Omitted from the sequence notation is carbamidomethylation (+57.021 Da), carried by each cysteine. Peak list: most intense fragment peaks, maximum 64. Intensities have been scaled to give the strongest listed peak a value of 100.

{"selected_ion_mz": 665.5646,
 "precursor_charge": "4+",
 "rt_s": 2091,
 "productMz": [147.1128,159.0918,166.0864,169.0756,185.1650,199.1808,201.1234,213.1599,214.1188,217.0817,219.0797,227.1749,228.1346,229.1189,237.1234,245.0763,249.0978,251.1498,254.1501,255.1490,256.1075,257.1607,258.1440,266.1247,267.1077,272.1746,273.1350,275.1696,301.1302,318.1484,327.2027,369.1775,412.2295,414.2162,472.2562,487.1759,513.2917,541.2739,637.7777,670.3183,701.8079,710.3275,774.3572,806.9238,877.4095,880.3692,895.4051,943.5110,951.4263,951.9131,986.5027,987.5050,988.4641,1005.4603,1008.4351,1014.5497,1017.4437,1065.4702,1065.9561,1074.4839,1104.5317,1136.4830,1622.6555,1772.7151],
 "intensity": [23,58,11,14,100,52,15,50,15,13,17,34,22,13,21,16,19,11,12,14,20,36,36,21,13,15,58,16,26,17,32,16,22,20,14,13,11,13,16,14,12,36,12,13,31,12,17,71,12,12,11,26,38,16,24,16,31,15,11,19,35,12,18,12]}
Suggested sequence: IVNWLDENQQATREEYEEHQK
Estimated probability: 99%
Modifications: none
Elemental formula: C114H171N33O41
Theoretical neutral mass: 2658.2310 Da
Mass error: -0.6 ppm
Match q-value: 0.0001
Protein's organism: Madurella mycetomatis
Annotated peaks: [(185.1650, "a2"), (159.0918, "immonium W"), (213.1599, "b2"), (710.3275, "y11^2"), (257.1607, "y2-18"), (258.1440, "y2-17"), (327.2027, "b3"), (1017.4437, "y16^2"), (1008.4351, "y16-18^2"), (147.1128, "y1"), (412.2295, "y3"), (414.2162, "internal-NWL"), (895.4051, "y14^2"), (275.1696, "y2"), (1065.4702, "y17-17^2"), (670.3183, "y5"), (541.2739, "y4"), (487.1759, "internal-DENQ"), (774.3572, "y12^2"), (951.4263, "y15-17^2"), (701.8079, "y11-17^2")]

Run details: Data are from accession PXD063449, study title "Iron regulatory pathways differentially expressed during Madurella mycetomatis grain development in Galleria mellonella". Sample from Madurella mycetomatis. Conditions of this sample: strain: MM55; material: mycelia; treatment: iron limitation; time: 7 days; medium: iron-deplete yeast nitrogen base with glucose and glutamine, pH 6.5; extract: SDS lysate, FASP tryptic digest. Cleaved with trypsin. Peptides were fragmented with HCD and the spectra were recorded on Q Exactive.